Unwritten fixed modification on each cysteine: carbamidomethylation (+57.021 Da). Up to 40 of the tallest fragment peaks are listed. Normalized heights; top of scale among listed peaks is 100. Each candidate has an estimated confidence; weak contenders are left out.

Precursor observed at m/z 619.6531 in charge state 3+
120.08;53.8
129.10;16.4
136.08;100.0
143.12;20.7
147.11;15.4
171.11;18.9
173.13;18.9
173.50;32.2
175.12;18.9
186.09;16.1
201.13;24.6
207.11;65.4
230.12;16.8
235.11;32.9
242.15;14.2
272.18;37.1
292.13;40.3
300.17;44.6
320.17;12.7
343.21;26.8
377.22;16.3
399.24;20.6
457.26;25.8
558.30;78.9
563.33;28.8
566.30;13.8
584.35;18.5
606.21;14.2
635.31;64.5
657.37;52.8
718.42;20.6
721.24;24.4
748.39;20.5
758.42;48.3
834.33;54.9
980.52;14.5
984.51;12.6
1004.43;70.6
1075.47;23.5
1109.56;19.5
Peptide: KLLEAYFDEISQDTGK [90%]
Modifications: none
Chemical formula: C83H129N19O29
Calculated monoisotopic mass: 1855.9204 Da
Mass error: +9.2 ppm
Intensity explained: 26%
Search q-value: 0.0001
Protein: Eukaryotic peptide chain release factor subunit 1 (SUP45, P12385)
Position in protein: 282-297
Neutral mass: 1855.937 Da
Marked peaks:
120.08;53.8 [imm(F)]
129.10;16.4 [y1-H2O]
136.08;100.0 [imm(Y)]
143.12;20.7 [n/a]
147.11;15.4 [y1]
171.11;18.9 [n/a]
173.13;18.9 [n/a]
173.50;32.2 [n/a]
175.12;18.9 [n/a]
186.09;16.1 [n/a]
201.13;24.6 [n/a]
207.11;65.4 [n/a]
230.12;16.8 [n/a]
235.11;32.9 [n/a]
242.15;14.2 [n/a]
272.18;37.1 [n/a]
292.13;40.3 [n/a]
300.17;44.6 [n/a]
320.17;12.7 [n/a]
343.21;26.8 [n/a]
377.22;16.3 [n/a]
399.24;20.6 [n/a]
457.26;25.8 [n/a]
558.30;78.9 [n/a]
563.33;28.8 [n/a]
566.30;13.8 [n/a]
584.35;18.5 [n/a]
606.21;14.2 [n/a]
635.31;64.5 [y6]
657.37;52.8 [n/a]
718.42;20.6 [b6]
721.24;24.4 [n/a]
748.39;20.5 [y7]
758.42;48.3 [n/a]
834.33;54.9 [n/a]
980.52;14.5 [b8]
984.51;12.6 [n/a]
1004.43;70.6 [n/a]
1075.47;23.5 [n/a]
1109.56;19.5 [b9]

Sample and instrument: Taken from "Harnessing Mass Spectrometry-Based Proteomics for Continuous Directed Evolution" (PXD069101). The sample originates from Saccharomyces cerevisiae. Experimental condition: method: nano C18 LC, Orbitrap Fusion DDA, label-free. Proteolysis was carried out with trypsin. Which fragmentation method? HCD.